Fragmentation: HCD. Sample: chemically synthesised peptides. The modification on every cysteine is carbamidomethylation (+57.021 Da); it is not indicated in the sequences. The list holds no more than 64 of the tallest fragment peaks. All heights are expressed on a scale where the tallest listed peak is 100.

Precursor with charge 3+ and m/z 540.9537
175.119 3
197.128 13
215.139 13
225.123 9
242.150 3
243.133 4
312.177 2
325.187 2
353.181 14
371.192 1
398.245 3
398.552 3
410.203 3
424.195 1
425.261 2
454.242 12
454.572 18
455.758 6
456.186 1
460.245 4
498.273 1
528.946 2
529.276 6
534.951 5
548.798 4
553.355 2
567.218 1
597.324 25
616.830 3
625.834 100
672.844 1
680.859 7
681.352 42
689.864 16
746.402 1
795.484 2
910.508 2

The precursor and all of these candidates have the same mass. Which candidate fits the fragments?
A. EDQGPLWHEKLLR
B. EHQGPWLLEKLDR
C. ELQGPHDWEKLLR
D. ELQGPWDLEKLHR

Candidate D: ELQGPWDLEKLHR. Matches (b and y ions) = 4 for A, 2 for B, 8 for C and 15 for D.

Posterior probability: 99%
Peak labels: 625.834 [y10^2+], 681.352 [y11-NH3^2+], 597.324 [y9^2+], 689.864 [y11^2+], 353.181 [b3-H2O], 215.139 [a2], 225.123 [b2-H2O], 680.859 [y11-H2O^2+], 455.758 [y7^2+], 534.951 [parent-H2O^3+], 548.798 [y8^2+], 243.133 [b2], 460.245 [y11^3+], 242.150 [internal LQ], 410.203 [b4-H2O], 398.245 [y6^2+], 175.119 [y1], 616.830 [y10-H2O^2+], 553.355 [y4], 312.177 [y2], 425.261 [y3], 795.484 [y6], 910.508 [y7], 371.192 [b3], 746.402 [y12^2+], 456.186 [internal GPWD]